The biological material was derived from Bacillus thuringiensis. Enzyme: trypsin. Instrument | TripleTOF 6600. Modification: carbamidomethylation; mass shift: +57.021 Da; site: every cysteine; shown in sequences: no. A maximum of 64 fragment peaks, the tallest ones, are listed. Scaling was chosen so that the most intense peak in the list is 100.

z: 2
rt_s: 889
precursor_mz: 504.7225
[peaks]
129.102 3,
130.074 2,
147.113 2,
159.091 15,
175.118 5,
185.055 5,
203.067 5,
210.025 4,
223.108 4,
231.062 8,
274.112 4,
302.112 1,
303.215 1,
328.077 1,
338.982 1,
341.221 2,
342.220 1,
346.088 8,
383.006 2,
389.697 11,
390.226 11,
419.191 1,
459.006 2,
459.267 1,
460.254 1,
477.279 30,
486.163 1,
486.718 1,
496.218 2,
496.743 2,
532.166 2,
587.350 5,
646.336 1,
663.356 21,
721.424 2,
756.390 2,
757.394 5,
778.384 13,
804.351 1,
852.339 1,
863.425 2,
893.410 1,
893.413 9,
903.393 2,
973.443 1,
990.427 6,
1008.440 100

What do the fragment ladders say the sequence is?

The precursor, m/z 504.7225 with charge state 2+, has neutral mass 1007.430 Da.

Start at 19.018 (water plus a proton) and follow the y series from the C-terminus:
y1 175.118: +156.100 = R
y2 303.215: +128.097 = K
y4 477.279: +174.064 = a gap consistent with S + S
y5 663.356: +186.077 = W
y6 778.384: +115.028 = D
y7 893.410: +115.026 = D
Remaining mass between the last y ion and MH+: 115.03 = D

Starting from a proton (1.007), the b series reads from the N-terminus:
b2 231.062: +230.055 = a gap consistent with D + D
b3 346.088: +115.026 = D
b4 532.166: +186.078 = W

These steps get as far as DDDW<gap 174.064>KR, leaving the gaps open.

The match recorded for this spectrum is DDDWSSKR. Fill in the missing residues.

SS accounts for the 174.064 gap (calc. 174.064).
Peptide mass: 1007.431 Da (calculated).

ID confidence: 0.99
Identified fragments: 159.091 is immonium W, 175.118 is y1, 203.067 is a2, 231.062 is b2, 302.112 is int DW, 303.215 is y2, 328.077 is b3-H2O, 346.088 is b3, 389.697 is y6 2+, 459.267 is y4-H2O, 460.254 is y4-NH3, 477.279 is y4, 532.166 is b4, 646.336 is y5-NH3, 663.356 is y5, 778.384 is y6, 893.410 is y7, 1008.440 is prec